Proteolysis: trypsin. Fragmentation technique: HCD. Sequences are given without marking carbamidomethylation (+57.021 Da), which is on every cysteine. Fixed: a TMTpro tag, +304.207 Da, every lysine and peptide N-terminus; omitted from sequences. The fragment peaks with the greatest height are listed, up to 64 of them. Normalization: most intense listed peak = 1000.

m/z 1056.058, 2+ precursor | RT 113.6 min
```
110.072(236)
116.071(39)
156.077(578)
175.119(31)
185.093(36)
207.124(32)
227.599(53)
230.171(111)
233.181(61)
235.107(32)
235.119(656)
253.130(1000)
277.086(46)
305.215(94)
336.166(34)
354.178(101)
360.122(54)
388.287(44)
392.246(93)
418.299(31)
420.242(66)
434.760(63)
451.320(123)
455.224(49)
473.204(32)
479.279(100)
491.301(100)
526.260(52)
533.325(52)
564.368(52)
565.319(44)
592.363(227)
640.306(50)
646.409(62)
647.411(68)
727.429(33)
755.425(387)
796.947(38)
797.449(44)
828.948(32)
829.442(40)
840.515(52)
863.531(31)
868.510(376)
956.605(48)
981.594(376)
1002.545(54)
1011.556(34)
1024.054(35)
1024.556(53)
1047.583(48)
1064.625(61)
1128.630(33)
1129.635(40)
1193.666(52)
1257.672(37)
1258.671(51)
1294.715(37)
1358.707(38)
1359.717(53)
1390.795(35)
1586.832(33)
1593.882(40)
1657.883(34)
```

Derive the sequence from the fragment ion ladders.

Precursor (2+) at m/z 1056.058: neutral mass 2110.101 Da.

The y ladder begins at 19.018 (water plus a proton) and is read from the C-terminus:
y1 156.077: +137.059 = H
y2 253.130: +97.053 = P
y3 354.178: +101.048 = T
y4 455.224: +101.046 = T
y5 526.260: +71.036 = A
y6 640.306: +114.046 = N
Going from the last y ion to the whole peptide (MH+): 1470.80 = a stretch of undetermined residues

b ladder, read from the N-terminal end, beginning with a proton (1.007):
b1 392.246: +391.239 = S with the terminal +304.21
b2 479.279: +87.033 = S
b3 592.363: +113.084 = L/I
b4 755.425: +163.062 = Y
b5 868.510: +113.085 = L/I
b6 981.594: +113.084 = L/I
b7 1128.630: +147.036 = M(+15.99)
b8 1257.672: +129.042 = E

Given the precursor mass, the b ion at 1257.672 and the y ion at 640.306 break bonds that are 214.14 apart: a gap that could be L/I + T

Partial sequence: SSLYLLM[Oxidation]E[214.14]NATTPH. L is written for L/I.

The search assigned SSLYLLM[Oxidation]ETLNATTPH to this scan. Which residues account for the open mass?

TL weighs 214.132, for the gap of 214.14.
Calculated mass 2110.094 Da; observed 2110.101 Da.

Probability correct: 0.99
Annotated peaks: 110.072 = Imm-H | 156.077 = y1+ | 235.119 = y2-H2O+ | 253.130 = y2+ | 277.086 = int M[Oxidation]E | 305.215 = intact tag | 336.166 = y3-H2O+ | 354.178 = y3+ | 392.246 = b1+ | 455.224 = y4+ | 479.279 = b2+ | 526.260 = y5+ | 564.368 = a3+ | 592.363 = b3+ | 640.306 = y6+ | 727.429 = a4+ | 755.425 = b4+ | 840.515 = a5+ | 868.510 = b5+ | 981.594 = b6+ | 1024.054 = precursor-CH4SO++ | 1024.556 = precursor-CH4SO++ 13C | 1064.625 = b7-CH4SO+ | 1128.630 = b7+ | 1129.635 = b7+ 13C | 1257.672 = b8+ | 1258.671 = b8+ 13C | 1294.715 = b9-CH4SO+